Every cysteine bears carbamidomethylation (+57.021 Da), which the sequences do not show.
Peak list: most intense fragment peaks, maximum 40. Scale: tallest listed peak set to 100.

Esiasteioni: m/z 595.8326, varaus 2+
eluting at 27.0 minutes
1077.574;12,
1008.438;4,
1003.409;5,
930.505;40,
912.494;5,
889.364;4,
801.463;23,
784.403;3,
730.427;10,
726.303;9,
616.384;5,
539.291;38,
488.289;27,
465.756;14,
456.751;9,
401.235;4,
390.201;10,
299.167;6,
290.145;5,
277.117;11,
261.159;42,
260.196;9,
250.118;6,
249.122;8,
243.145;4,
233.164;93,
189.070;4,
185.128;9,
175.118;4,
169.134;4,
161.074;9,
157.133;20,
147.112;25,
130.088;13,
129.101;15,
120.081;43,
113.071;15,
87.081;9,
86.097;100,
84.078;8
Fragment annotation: 147.112 is y1 +K; 260.196 is y2 +L; 488.289 is y4 +PM; 616.384 is y5 +K; 730.427 is y6 +N; 801.463 is y7 +A; 401.235 is y7^2+; 930.505 is y8 +E; 465.756 is y8^2+; 1077.574 is y9 +F; 539.291 is y9^2+; 261.159 is b2 +IF; 390.201 is b3 +E; 129.101 is y1-H2O; 130.088 is y1-NH3; 912.494 is y8-H2O; 456.751 is y8-H2O^2+; 233.164 is a2; 243.145 is internal-NK; 249.122 is internal-FE-CO; 277.117 is internal-FE; 86.097 is L/I immonium; 120.081 is F immonium
Assignment: IFEANKPMLK
Confidence: 0.99
Chemical formula: C55H91N13O14S | Calculated mass: 1189.6529 Da | Error: -1.9 ppm | Explained intensity: 82% | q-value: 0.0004 | Protein: Potassium binding protein Kbp (kbp, P0ADE6) | Location: 124-133

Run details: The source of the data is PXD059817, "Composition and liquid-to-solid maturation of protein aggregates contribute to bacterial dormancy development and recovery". Species of origin: Escherichia coli. Recorded for this sample: material: cells; extract: insoluble protein aggregates (detergent-washed pellet). The digesting enzyme was trypsin. The instrument was Q Exactive HF.